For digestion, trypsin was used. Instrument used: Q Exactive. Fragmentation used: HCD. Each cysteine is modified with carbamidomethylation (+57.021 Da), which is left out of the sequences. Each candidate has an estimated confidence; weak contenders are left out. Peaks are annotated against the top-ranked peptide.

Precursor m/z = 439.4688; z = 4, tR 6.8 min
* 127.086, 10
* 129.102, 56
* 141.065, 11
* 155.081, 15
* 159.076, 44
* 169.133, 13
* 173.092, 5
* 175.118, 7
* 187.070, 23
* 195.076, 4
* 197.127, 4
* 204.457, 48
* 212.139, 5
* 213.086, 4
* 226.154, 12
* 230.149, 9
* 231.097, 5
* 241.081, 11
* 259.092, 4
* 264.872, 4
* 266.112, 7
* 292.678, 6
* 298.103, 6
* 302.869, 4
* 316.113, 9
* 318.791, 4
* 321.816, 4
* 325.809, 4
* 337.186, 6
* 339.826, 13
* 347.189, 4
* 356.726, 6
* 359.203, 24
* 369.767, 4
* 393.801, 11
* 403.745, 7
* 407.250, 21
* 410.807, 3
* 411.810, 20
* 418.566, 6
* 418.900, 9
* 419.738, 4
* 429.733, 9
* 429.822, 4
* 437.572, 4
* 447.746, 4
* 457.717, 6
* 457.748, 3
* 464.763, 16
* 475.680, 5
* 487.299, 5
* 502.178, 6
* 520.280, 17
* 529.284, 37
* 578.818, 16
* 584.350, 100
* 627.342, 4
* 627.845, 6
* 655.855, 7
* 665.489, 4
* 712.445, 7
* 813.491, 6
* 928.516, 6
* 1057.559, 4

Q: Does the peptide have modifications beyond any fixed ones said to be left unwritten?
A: No.

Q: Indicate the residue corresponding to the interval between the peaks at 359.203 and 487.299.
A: The observed gap, 128.096, agrees with the residue mass of lysine (K), 128.095.

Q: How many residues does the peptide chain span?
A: Its length is 16 residues.

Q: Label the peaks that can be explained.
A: y1 175.12; y3 359.20; y4 487.30; y5 584.35; y5++ 292.68; y6 712.45; y6++ 356.73; y7 813.49; y7++ 407.25; y8 928.52; y8++ 464.76; y9 1057.56; y9++ 529.28; y10++ 578.82; y11++ 627.34; y11+++ 418.57; y12++ 655.86; y12+++ 437.57; b2 187.07; b3 316.11; b5 502.18; y9-H2O++ 520.28; b3-H2O 298.10; a2 159.08; int GP-CO 127.09; int GP 155.08; int PV-CO 169.13; int PV 197.13; int TK-H2O 212.14; int KP 226.15; int TK 230.15; int EE-CO 231.10; int EE-H2O 241.08; int EE 259.09; y11+++ isotope 418.90

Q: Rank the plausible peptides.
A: DAEEGPVEDTKPKPSR
Reliability: 0.99

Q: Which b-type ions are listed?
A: b2, b3 and b5.

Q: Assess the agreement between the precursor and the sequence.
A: Compared with the calculated m/z (439.4693), the error amounts to -1.2 ppm.

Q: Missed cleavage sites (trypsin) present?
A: None.

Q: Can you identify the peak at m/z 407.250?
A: Peak m/z 407.250 -> y7++: the last 7 residues (TKPKPSR), charge 2+.